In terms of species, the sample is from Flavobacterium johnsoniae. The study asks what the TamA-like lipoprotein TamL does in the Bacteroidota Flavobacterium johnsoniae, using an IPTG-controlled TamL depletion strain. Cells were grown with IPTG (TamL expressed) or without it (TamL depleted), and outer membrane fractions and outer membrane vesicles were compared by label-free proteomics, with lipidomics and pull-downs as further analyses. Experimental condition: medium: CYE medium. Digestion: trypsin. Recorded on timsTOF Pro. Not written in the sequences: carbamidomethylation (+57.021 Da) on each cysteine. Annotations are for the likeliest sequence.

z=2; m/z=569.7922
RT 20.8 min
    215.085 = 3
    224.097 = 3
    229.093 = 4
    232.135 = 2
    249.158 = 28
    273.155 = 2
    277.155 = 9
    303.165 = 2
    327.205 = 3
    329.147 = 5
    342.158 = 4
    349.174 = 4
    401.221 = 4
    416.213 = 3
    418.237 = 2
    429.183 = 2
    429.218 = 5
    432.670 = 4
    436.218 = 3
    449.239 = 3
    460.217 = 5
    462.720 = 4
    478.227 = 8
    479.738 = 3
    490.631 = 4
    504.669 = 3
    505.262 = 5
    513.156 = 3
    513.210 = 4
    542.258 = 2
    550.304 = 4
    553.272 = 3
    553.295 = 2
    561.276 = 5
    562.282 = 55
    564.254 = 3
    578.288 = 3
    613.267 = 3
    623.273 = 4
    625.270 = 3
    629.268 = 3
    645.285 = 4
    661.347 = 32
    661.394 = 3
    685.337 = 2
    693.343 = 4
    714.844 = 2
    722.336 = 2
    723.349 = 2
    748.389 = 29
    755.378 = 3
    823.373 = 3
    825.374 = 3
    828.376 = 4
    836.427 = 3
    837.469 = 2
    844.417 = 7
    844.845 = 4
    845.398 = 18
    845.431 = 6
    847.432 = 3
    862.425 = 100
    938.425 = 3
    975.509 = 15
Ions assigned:
* 349.174 = y3 +DSK
* 505.262 = y5 +GV
* 562.282 = y6 +G
* 661.347 = y7 +V
* 748.389 = y8 +S
* 862.425 = y9 +N
* 975.509 = y10 +I
* 277.155 = b2 +YI
* 478.227 = b4 +NS
* 844.417 = y9-H2O
* 845.398 = y9-NH3
* 479.738 = y10-NH3(2+)
* 460.217 = b4-H2O
* 249.158 = a2
* 561.276 = precursor-NH3(2+)
* 329.147 = internal GGVD
Peptide candidates:
  YINSVGGVDSK - 99%
Mods: none
Formula: C49H79N13O18
Precursor mass error: +2.8 ppm
Cleavages seen: 7 of 10
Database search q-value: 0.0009
Organism: Flavobacterium johnsoniae
Measured neutral mass: 1137.570 Da
Specificity: one end was not made by the enzyme
Order taken from the database: G7-V8, D9-K11